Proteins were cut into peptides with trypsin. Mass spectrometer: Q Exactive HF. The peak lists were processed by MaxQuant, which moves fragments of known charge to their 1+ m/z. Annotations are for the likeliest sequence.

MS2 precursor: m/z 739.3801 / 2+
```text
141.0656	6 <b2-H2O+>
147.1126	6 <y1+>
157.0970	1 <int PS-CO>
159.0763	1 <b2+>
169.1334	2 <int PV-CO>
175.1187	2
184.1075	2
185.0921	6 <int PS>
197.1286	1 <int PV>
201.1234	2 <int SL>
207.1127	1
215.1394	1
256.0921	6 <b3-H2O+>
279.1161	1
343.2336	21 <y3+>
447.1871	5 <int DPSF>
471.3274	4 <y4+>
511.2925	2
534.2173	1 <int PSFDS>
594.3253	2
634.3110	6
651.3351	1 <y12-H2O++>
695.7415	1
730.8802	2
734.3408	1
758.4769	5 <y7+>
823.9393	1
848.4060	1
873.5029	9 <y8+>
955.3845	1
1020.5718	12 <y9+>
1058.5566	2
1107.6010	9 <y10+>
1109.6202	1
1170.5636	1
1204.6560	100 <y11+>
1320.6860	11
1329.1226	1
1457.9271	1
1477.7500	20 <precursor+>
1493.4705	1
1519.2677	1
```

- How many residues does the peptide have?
  Its length is 14 residues.

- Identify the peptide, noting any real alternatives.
  GTDPSFDSSLKPVK, probability 0.99

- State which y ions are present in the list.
  y1, y3, y4, y7, y8, y9, y10 and y11.